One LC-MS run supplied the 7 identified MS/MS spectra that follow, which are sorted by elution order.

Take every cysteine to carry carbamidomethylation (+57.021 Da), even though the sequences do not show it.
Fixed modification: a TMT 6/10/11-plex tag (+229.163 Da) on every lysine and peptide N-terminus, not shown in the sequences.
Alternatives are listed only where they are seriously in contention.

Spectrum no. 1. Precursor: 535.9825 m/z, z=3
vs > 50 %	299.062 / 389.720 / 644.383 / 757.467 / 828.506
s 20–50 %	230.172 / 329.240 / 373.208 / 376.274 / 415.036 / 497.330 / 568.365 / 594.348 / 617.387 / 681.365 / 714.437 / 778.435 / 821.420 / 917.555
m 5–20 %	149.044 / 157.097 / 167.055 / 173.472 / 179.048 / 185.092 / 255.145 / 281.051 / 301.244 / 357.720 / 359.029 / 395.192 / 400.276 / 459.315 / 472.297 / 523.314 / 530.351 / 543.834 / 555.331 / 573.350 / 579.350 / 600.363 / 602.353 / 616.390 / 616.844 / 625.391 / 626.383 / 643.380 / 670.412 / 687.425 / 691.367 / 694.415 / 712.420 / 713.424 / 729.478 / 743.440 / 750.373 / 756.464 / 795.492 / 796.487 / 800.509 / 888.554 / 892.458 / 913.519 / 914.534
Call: EITALAPSAM[Oxidation]K
Posterior probability: 0.99
Next best: none
Marked peaks: 230.172 (cleaved tag), 357.720 (y5-CH4SO²⁺), 376.274 (y1), 389.720 (y5²⁺), 459.315 (y2-CH4SO), 472.297 (b2), 523.314 (y2), 530.351 (y3-CH4SO), 555.331 (b3-H2O), 573.350 (b3), 594.348 (y3), 616.390 (a4), 617.387 (y4-CH4SO), 644.383 (b4), 714.437 (y5-CH4SO), 757.467 (b5), 778.435 (y5), 800.509 (a6), 828.506 (b6)

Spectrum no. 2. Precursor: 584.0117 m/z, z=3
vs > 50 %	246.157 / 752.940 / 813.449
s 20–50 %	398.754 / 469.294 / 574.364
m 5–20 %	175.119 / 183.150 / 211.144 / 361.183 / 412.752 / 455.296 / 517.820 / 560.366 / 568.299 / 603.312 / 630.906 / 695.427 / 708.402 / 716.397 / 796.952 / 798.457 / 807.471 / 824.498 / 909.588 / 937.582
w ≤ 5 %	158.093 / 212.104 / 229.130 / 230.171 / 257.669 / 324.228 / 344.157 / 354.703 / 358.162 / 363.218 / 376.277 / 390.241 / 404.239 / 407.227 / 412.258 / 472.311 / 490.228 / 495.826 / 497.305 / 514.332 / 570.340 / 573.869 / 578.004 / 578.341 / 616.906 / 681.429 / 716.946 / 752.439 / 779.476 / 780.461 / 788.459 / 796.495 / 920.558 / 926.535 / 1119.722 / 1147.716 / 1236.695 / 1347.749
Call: QRPNVIPIIEDAR
Posterior probability: 0.99
Next best: none
Marked peaks: 158.093 (y1-NH3), 175.119 (y1), 183.150 (int. IP-CO), 211.144 (int. IP), 212.104 (int. PN), 229.130 (y2-NH3), 230.171 (cleaved tag), 246.157 (y2), 257.669 (b2²⁺), 324.228 (int. IPI), 344.157 (y3-NH3), 354.703 (b4-NH3²⁺), 358.162 (int. IED), 361.183 (y3), 363.218 (b4²⁺), 404.239 (b5-NH3²⁺), 407.227 (y7²⁺), 412.752 (b5²⁺), 469.294 (b6²⁺), 490.228 (y4), 497.305 (b2-NH3), 514.332 (b2), 517.820 (b7²⁺), 568.299 (int. PIIED), 574.364 (b8²⁺), 578.004 (precursor-H2O³⁺), 578.341 (precursor-NH3³⁺), 603.312 (y5), 630.906 (b9²⁺), 695.427 (b10²⁺), 708.402 (b4-NH3), 716.397 (y6), 752.940 (b11²⁺), 788.459 (b12²⁺), 807.471 (b5-NH3), 813.449 (y7), 824.498 (b5), 909.588 (a6), 920.558 (b6-NH3), 926.535 (y8), 937.582 (b6), 1119.722 (a8), 1147.716 (b8), 1236.695 (y11)

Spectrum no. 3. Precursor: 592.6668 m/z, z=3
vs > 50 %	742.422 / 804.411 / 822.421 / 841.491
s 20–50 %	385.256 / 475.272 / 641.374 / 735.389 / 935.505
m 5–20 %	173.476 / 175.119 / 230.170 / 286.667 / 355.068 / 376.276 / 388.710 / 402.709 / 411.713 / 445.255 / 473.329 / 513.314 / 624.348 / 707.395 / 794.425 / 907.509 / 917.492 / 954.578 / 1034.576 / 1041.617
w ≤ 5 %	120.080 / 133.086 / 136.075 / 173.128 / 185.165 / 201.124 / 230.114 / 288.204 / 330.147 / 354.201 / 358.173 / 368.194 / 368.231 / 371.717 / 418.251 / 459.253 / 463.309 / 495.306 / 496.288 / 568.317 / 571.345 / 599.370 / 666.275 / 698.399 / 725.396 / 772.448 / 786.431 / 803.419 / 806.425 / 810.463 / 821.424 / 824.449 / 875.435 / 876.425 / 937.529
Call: STGPYSLVTQQPLR
Posterior probability: 0.99
Next best: none
Marked peaks: 136.075 (immonium Y), 173.128 (int. SL-CO), 175.119 (y1), 201.124 (int. SL), 230.114 (int. TQ), 230.170 (cleaved tag), 288.204 (y2), 358.173 (int. TQQ), 368.231 (y3-NH3), 371.717 (y6²⁺), 385.256 (y3), 418.251 (b2), 475.272 (b3), 495.306 (y4-H2O), 496.288 (y4-NH3), 513.314 (y4), 624.348 (y5-NH3), 641.374 (y5), 707.395 (a5), 725.396 (y6-NH3), 735.389 (b5), 742.422 (y6), 794.425 (a6), 804.411 (b6-H2O), 822.421 (b6), 841.491 (y7), 907.509 (a7), 917.492 (b7-H2O), 935.505 (b7), 954.578 (y8), 1034.576 (b8), 1041.617 (y9)

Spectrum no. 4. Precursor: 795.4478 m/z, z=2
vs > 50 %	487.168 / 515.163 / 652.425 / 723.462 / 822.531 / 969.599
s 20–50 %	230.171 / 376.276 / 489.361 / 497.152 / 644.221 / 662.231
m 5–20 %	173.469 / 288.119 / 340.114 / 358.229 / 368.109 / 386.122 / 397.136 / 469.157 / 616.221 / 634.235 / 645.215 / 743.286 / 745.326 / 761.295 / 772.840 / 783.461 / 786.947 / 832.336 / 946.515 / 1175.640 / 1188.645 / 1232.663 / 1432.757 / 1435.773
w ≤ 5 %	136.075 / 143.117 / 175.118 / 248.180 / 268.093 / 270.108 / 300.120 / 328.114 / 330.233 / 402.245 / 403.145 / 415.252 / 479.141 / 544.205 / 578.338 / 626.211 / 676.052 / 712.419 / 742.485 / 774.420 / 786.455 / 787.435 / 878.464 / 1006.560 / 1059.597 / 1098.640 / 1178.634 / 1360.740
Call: QGPSLAYLEQVR
Posterior probability: 0.90
Next best: none
Marked peaks: 136.075 (immonium Y), 175.118 (y1), 230.171 (cleaved tag), 330.233 (a1), 358.229 (b1), 402.245 (y3), 415.252 (b2), 712.419 (b5), 783.461 (b6), 878.464 (y7), 946.515 (b7), 1059.597 (b8), 1175.640 (y10), 1188.645 (b9), 1232.663 (y11)

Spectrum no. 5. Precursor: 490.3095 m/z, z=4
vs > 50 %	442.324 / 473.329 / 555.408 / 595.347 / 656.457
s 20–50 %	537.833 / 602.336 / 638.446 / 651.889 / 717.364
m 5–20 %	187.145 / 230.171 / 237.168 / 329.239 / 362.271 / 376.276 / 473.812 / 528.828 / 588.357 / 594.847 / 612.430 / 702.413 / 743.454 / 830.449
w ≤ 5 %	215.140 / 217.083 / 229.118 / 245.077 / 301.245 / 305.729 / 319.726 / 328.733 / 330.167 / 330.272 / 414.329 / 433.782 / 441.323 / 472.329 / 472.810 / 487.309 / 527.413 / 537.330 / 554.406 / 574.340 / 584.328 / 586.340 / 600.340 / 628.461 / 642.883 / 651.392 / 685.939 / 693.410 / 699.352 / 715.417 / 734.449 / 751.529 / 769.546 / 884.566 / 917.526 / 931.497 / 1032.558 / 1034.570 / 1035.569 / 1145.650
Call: VLLTLDEKDPK
Posterior probability: 0.99
Next best: none
Marked peaks: 187.145 (int. LT-CO), 215.140 (int. LT), 217.083 (int. DE-CO), 229.118 (int. LD), 230.171 (cleaved tag), 237.168 (y2²⁺), 245.077 (int. DE), 301.245 (a1), 329.239 (b1), 330.167 (int. TLD), 376.276 (y1), 414.329 (a2), 442.324 (b2), 473.329 (y2), 487.309 (int. EK), 527.413 (a3), 528.828 (y5-H2O²⁺), 537.833 (y5²⁺), 555.408 (b3), 584.328 (int. DEK-H2O), 586.340 (y6-H2O²⁺), 588.357 (y3), 595.347 (y6²⁺), 602.336 (int. DEK), 628.461 (a4), 638.446 (b4-H2O), 642.883 (y7-H2O²⁺), 651.889 (y7²⁺), 656.457 (b4), 685.939 (b8²⁺), 693.410 (y8-H2O²⁺), 702.413 (y8²⁺), 715.417 (int. LDEK), 717.364 (int. DEKD), 734.449 (b9-H2O²⁺), 743.454 (b9²⁺), 751.529 (b5-H2O), 769.546 (b5), 884.566 (b6)

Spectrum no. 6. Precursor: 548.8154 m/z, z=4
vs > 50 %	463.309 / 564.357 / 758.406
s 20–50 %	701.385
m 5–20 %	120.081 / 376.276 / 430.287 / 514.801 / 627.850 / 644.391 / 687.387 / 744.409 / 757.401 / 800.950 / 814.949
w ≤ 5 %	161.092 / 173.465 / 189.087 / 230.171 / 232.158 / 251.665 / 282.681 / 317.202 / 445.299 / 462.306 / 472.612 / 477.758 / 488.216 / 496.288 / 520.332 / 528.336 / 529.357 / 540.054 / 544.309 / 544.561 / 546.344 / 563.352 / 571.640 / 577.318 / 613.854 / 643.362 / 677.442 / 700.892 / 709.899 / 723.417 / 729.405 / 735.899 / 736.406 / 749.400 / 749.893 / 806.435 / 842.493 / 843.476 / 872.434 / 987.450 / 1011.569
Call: SIVDDLRPEFNITSK
Posterior probability: 0.99
Next best: none
Marked peaks: 120.081 (immonium F), 161.092 (int. TS-CO), 189.087 (int. TS), 230.171 (cleaved tag), 232.158 (y2²⁺), 282.681 (y3²⁺), 317.202 (b1), 376.276 (y1), 430.287 (b2), 445.299 (y2-H2O), 463.309 (y2), 488.216 (int. PEFN), 496.288 (int. LRPE), 514.801 (b7²⁺), 529.357 (b3), 544.309 (precursor-H2O⁴⁺), 544.561 (precursor-NH3⁴⁺), 546.344 (y3-H2O), 564.357 (y3), 627.850 (b9²⁺), 677.442 (y4), 701.385 (b10²⁺), 749.400 (b11-H2O²⁺), 749.893 (b11-NH3²⁺), 758.406 (b11²⁺), 806.435 (b12-NH3²⁺), 814.949 (b12²⁺), 1011.569 (b7-NH3)

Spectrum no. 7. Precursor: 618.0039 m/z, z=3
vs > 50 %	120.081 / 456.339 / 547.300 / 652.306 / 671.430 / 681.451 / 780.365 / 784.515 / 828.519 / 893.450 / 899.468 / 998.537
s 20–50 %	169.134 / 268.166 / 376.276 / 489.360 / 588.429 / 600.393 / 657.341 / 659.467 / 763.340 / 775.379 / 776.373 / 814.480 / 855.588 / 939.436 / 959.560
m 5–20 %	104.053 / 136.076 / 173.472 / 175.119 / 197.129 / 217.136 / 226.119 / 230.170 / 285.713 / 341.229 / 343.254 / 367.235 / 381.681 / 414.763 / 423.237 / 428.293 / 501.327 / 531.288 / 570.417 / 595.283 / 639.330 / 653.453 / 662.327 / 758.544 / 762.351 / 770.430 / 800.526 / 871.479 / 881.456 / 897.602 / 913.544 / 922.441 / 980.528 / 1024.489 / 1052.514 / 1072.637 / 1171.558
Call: IIPQFMIQGGDFTR
Posterior probability: 0.99
Next best: none
Marked peaks: 104.053 (immonium M), 120.081 (immonium F), 175.119 (y1), 226.119 (int. PQ), 230.170 (cleaved tag), 343.254 (b1), 381.681 (y7-H2O²⁺), 423.237 (y3), 456.339 (b2), 595.283 (y5), 652.306 (y6), 653.453 (a4), 681.451 (b4), 762.351 (y7-H2O), 763.340 (y7-NH3), 780.365 (y7), 800.526 (a5), 828.519 (b5), 893.450 (y8), 959.560 (b6), 1024.489 (y9), 1072.637 (b7), 1171.558 (y10)

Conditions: In terms of species, the sample is from Chlamydomonas reinhardtii. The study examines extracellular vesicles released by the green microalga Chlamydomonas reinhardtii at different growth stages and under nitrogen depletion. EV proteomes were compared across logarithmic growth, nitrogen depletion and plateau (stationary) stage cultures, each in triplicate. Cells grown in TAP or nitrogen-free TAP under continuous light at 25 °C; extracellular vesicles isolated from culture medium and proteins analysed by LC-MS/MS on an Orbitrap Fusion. Digestion protease: trypsin. These are HCD spectra acquired on Orbitrap Fusion.